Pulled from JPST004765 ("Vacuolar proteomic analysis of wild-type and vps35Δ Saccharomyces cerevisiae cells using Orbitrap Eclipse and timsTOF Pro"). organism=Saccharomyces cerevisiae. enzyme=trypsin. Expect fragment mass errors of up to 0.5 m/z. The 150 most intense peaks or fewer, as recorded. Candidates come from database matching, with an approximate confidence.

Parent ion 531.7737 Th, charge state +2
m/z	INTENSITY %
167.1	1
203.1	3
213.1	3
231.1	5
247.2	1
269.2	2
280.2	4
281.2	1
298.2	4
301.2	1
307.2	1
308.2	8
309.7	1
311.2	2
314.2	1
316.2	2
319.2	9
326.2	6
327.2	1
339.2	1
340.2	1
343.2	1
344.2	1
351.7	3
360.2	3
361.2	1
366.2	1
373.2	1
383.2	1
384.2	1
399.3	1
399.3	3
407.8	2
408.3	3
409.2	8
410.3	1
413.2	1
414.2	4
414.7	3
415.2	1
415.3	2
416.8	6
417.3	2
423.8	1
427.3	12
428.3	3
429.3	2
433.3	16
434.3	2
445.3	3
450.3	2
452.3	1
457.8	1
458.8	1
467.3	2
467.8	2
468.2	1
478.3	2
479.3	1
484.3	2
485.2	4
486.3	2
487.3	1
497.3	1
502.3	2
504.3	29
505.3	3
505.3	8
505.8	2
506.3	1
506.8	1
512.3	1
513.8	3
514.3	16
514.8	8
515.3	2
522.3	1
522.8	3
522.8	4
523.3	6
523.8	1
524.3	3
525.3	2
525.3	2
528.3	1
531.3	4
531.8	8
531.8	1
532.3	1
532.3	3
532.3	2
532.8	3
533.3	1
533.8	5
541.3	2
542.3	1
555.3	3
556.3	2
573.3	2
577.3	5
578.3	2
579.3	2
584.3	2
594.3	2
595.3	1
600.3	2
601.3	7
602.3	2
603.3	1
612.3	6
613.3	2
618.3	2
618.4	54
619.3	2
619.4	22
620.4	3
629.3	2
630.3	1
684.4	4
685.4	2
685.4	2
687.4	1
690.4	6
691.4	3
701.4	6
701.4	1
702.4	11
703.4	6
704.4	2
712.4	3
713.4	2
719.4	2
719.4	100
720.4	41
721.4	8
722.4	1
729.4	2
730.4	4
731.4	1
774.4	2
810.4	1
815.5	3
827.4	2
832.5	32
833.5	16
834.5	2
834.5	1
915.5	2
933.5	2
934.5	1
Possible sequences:
1. ETITNANTAK	near certain, 99%
PTMs: none; Theoretical neutral mass: 1061.5353 Da; Explained intensity: 54%; Species: Saccharomyces cerevisiae; Measured neutral mass: 1061.533 Da; Residues the ladder does not order: E1-T2, T8-K10
Fragment matches:
mz,ion
203.1,a2
213.1,b2-H2O
231.1,b2
319.2,y3
326.2,b3-H2O
427.3,b4-H2O
433.3,y4
434.3,y4 13C
445.3,b4
504.3,y5
505.3,y5 13C
541.3,b5-H2O
600.3,y6-H2O
601.3,y6-NH3
612.3,b6-H2O
618.4,y6
619.3,y6 13C
701.4,y7-H2O
702.4,y7-NH3
703.4,y7-NH3 13C
719.4,y7
720.4,y7 13C
815.5,y8-NH3
832.5,y8
833.5,y8 13C